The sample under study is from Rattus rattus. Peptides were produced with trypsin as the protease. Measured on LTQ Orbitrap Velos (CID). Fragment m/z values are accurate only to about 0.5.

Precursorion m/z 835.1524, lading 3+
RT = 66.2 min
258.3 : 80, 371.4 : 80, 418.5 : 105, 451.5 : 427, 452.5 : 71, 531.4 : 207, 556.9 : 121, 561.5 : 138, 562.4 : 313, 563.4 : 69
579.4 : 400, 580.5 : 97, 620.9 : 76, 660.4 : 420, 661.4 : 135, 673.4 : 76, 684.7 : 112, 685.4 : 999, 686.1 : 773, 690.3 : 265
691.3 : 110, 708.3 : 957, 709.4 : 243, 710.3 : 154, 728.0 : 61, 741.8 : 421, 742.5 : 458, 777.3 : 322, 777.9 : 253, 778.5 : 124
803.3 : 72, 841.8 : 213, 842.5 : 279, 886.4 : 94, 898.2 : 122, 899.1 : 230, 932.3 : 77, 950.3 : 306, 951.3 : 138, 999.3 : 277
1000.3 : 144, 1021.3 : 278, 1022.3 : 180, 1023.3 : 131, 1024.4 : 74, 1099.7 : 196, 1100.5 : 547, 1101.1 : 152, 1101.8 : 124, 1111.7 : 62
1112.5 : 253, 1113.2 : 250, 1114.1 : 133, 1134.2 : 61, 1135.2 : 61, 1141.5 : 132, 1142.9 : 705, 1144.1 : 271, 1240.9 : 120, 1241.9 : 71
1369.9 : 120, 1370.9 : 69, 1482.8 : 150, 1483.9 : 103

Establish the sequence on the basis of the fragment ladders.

Converting the precursor at m/z 835.1524 (3+) to neutral mass gives 2502.435 Da.

y series read C-terminus first; origin at water plus a proton (19.018):
y1 451.5: +432.5 = K(+304.21)
y2 579.4: +127.9 = Q
y3 708.3: +128.9 = E
y5 950.3: +242.0 = maybe E + L/I, or N + Q; order not shown
y6 1021.3: +71.0 = A
Between the last y ion and the whole peptide (MH+): 1482.1 = unidentified residues

b ladder as read from the N-terminus, with a proton (1.007) as the base:
b2 531.4: +530.4 = maybe E + P, or L/I + L/I, after taking off the terminal +304.21; order not shown
b3 660.4: +129.0 = E
b5 886.4: +226.0 = maybe E + P, or L/I + L/I; order not shown
b6 999.3: +112.9 = L/I
b7 1112.5: +113.2 = L/I
b8 1240.9: +128.4 = Q
b9 1369.9: +129.0 = E
b10 1482.8: +112.9 = L/I

What the steps support is (530.4 Da)E(226.0 Da)LLQELA(242.0 Da)EQK[iTRAQ8plex]; they leave the rest open. Mass does not tell L from I, so L stands for either.

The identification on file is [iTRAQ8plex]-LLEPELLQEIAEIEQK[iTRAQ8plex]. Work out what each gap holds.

[iTRAQ8plex]-LL weighs 530.373, for the gap of 530.4.
PE weighs 226.095, for the gap of 226.0.
EI weighs 242.127, for the gap of 242.0.
The peptide's calculated mass is 2502.441 Da.

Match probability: 99%
Peak labels: 451.5 is y1; 452.5 is y1 13C; 531.4 is b2; 556.9 is b7^2; 579.4 is y2; 580.5 is y2 13C; 620.9 is b8^2; 660.4 is b3; 661.4 is b3 13C; 685.4 is b9^2; 690.3 is y3-18; 691.3 is y3-18 13C; 708.3 is y3; 709.4 is y3 13C; 741.8 is b10^2; 777.3 is b11^2; 803.3 is y4-18; 842.5 is b12^2; 886.4 is b5; 898.2 is b13^2; 932.3 is y5-18; 950.3 is y5; 951.3 is y5 13C; 999.3 is b6; 1000.3 is b6 13C; 1021.3 is y6; 1022.3 is y6 13C; 1112.5 is b7; 1240.9 is b8; 1241.9 is b8 13C; 1369.9 is b9; 1370.9 is b9 13C; 1482.8 is b10; 1483.9 is b10 13C